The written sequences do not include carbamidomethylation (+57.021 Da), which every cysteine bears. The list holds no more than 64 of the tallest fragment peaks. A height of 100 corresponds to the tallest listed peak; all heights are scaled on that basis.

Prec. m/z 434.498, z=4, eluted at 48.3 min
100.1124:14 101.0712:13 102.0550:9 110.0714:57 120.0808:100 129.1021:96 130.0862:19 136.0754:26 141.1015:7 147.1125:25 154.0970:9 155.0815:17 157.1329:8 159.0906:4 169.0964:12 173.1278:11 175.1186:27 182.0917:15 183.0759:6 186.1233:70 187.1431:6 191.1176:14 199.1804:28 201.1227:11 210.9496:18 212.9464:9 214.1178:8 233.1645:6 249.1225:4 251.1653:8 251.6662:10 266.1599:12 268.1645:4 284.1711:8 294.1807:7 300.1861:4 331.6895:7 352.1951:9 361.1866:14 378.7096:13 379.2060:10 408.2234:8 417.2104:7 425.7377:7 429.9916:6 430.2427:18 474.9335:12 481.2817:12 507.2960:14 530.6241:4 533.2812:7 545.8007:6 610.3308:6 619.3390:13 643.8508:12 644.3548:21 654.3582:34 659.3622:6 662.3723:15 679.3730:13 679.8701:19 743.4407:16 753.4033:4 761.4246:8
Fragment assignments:
| m/z | ion |
|---|---|
| 147.1125 | y1 |
| 284.1711 | y2 |
| 662.3723 | y5 |
| 331.6895 | y5 2+ |
| 481.2817 | y8 2+ |
| 545.8007 | y9 2+ |
| 619.3390 | y10 2+ |
| 474.9335 | y12 3+ |
| 129.1021 | y1-H2O |
| 130.0862 | y1-NH3 |
| 266.1599 | y2-H2O |
| 610.3308 | y10-H2O 2+ |
| 182.0917 | b2-H2O |
| 183.0759 | b2-NH3 |
| 352.1951 | b4-H2O |
| 101.0712 | a1 |
| 429.9916 | prec-H2O 4+ |
| 430.2427 | prec-NH3 4+ |
| 379.2060 | internal-HQI |
| 102.0550 | imm. E |
| 110.0714 | imm. H |
| 120.0808 | imm. F |
Candidate: QAIGKFESLVHQIHK (confidence 0.99)
Modified residues: none
Theoretical neutral mass: 1733.9577 Da
Matched intensity: 46%
Bond coverage: 7 of 14
Protein: Dynein axonemal heavy chain 10 (DNAH10, Q8IVF4)
Position in protein: 764-778
Organism: Homo sapiens
Precursor neutral mass: 1733.963 Da
Stretches of unproven order: Q1-I3, G4-K5, S8-V10, H11-I13

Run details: Source species: Homo sapiens. Proteolytic enzyme: trypsin. Peptides were fragmented with HCD.